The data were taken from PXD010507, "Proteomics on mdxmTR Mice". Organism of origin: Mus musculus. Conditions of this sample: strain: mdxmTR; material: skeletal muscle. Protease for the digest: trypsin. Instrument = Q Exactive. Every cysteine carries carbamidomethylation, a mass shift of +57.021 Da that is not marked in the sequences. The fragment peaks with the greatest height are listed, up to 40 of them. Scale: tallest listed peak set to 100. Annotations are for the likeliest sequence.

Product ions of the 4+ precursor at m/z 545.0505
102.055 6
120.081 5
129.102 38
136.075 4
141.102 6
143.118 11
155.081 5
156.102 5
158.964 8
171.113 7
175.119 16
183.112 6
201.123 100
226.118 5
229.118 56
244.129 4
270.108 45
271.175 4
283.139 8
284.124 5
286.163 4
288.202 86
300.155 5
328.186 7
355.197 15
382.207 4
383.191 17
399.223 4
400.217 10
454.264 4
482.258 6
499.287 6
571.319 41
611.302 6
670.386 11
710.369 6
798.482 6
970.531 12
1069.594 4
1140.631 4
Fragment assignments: 175.119 -> y1 +R; 288.202 -> y2 +I; 571.319 -> y5 +PAD; 286.163 -> y5++; 670.386 -> y6 +V; 798.482 -> y7 +K; 970.531 -> y9 +GD; 1069.594 -> y10 +V; 1140.631 -> y11 +A; 229.118 -> b2 +DI; 328.186 -> b3 +V; 482.258 -> b5 +PG; 710.369 -> b7 +DI; 271.175 -> y2-NH3; 201.123 -> a2; 454.264 -> a5; 143.118 -> internal VA-CO; 155.081 -> internal PG; 171.113 -> internal VA; 244.129 -> internal DK; 270.108 -> internal PGD; 284.124 -> internal PAD; 300.155 -> internal EVA; 383.191 -> internal PGDI; 399.223 -> internal VEVA; 400.217 -> internal VGDK; 611.302 -> internal PGDIVE; 102.055 -> Imm-E
Best candidate: DIVPGDIVEVAVGDKVPADIR
Posterior probability: 50%
Other contenders: DIVPGDIVEVAVGDKVPADLR 50%
Leucine and isoleucine cannot be told apart here.
Precursor neutral mass: 2176.173 Da